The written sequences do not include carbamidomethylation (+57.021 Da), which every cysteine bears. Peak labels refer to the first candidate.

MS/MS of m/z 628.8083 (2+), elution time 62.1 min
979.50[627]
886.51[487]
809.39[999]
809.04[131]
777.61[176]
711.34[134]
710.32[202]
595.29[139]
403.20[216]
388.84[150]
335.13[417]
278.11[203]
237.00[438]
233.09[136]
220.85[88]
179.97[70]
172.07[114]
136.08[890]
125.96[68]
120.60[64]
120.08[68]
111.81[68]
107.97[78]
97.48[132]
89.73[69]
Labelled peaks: 595.29 y4; 710.32 y5 +D; 809.39 y6 +V; 979.50 y8 +GI; 278.11 b2 +YN; 335.13 b3 +G; 172.07 internal NG; 120.08 imm F; 136.08 imm Y
Peptide call: YNGIVDCFIR (99%)
Formula: C56H85N15O16S
Precursor error: +0.1 ppm
Bonds covered: 5 of 9
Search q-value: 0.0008
Neutral mass: 1255.602 Da

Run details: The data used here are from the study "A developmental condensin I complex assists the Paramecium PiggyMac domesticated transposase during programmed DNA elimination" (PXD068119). The material is from Paramecium tetraurelia. The study asks how the Paramecium PiggyMac (Pgm) domesticated transposase and its PgmL partners are targeted during programmed DNA elimination. Proximity labelling proteomes of Pgm and PgmL4a revealed condensin I subunits, and immunoprecipitations of a developmental condensin tested its physical links to the cleavage machinery. Digestion protease: trypsin. The spectra were recorded on timsTOF Pro 2.